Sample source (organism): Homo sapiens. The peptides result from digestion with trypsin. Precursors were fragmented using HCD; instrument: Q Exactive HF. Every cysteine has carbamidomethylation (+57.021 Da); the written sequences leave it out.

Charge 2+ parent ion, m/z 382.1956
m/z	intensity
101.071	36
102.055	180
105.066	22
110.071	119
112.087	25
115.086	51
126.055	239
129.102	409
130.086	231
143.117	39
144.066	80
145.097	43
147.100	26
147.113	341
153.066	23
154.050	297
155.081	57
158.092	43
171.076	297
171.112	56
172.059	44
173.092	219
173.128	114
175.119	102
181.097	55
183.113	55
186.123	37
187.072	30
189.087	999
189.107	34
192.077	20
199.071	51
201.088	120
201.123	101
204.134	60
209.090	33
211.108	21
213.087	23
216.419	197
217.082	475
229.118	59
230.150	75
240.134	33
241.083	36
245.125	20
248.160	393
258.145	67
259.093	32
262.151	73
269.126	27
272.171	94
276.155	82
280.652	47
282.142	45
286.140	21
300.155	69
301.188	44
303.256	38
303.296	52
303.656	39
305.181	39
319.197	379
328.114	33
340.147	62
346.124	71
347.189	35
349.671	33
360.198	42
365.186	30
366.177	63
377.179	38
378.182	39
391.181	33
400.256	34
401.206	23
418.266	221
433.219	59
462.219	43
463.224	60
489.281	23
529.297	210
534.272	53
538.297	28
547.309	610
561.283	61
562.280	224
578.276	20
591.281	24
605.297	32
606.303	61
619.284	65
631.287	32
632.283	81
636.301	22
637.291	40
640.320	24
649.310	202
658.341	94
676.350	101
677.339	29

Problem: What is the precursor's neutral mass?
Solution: First m/z − 1.00728, then × 2: 762.377 Da.

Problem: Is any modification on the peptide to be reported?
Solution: None to report.

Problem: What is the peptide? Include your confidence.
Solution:
1. SEEVATK (99%)

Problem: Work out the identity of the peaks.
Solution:
  102.055 imm(E)
  129.102 y1-H2O
  130.086 y1-NH3
  143.117 VA-CO internal
  145.097 AT-CO internal
  147.113 y1
  155.081 AT-H2O internal
  171.112 VA internal
  173.092 AT internal
  189.087 a2
  199.071 b2-H2O
  201.123 y4-NH3++
  211.108 EV-H2O internal
  217.082 b2
  229.118 EV internal
  230.150 y2-H2O
  241.083 EE-H2O internal
  248.160 y2
  259.093 EE internal
  300.155 EVA internal
  301.188 y3-H2O
  319.197 y3
  328.114 b3-H2O
  346.124 b3
  400.256 y4-H2O
  401.206 EVAT internal
  418.266 y4
  529.297 y5-H2O
  547.309 y5
  658.341 y6-H2O
  676.350 y6

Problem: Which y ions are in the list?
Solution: y1, y2, y3, y4, y5 and y6.

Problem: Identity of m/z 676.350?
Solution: The signal at m/z 676.350 is annotated y6: the last 6 residues (EEVATK), charge 1+.